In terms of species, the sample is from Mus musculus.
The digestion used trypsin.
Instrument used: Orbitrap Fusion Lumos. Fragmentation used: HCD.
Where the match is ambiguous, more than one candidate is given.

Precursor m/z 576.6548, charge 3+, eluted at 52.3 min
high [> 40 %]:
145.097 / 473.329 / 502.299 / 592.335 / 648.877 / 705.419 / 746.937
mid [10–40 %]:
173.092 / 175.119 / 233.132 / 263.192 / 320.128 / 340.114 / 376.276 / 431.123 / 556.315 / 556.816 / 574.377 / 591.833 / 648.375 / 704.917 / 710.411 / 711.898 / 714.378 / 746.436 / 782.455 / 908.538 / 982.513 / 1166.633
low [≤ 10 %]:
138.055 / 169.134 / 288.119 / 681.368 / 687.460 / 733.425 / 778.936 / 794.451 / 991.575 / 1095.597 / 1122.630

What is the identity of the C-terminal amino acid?
The residue is arginine (R).

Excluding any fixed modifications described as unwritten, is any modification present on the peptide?
Modified: yes (oxidation on M3).

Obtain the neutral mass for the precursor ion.
1726.943 Da, from (m/z − 1.00728) × 3.

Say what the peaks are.
175.119: y1 +R | 502.299: y4 +VVE | 714.378: y6 +PD | 591.833: y10^2+ | 648.375: y11^2+ +L | 704.917: y12^2+ +L | 173.092: b2 +TA | 320.128: b3 +M(ox) | 556.315: b10^2+ | 145.097: a2

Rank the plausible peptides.
TAM(ox)LLALQRPDVVER
Estimated confidence: 99%

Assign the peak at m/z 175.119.
m/z 175.119 is y1: the last residue (R), charge 1+.

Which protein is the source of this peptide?
sn-1-specific diacylglycerol lipase ABHD11 (Abhd11, Q8K4F5), residues 138 to 152.

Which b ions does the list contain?
b2, b3 and b10.